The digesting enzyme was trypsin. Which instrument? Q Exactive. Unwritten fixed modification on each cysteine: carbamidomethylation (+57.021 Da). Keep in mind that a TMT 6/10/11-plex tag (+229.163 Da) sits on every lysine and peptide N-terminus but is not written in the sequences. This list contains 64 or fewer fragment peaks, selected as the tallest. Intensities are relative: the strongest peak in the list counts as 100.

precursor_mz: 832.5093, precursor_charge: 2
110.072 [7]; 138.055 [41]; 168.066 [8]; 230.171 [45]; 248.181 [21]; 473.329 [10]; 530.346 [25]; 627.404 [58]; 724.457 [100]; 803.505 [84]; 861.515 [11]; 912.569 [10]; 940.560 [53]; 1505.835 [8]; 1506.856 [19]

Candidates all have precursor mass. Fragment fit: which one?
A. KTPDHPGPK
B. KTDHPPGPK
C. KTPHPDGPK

Selected: B, KTDHPPGPK. Count of matched b and y ions: 3 for A, 7 for B and 2 for C.

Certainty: 0.99
Matched peaks:
imm. H	110.072
cleaved tag	230.171
y2	473.329
y3	530.346
y4	627.404
y5	724.457
b3	803.505
y6	861.515
a4	912.569
b4	940.560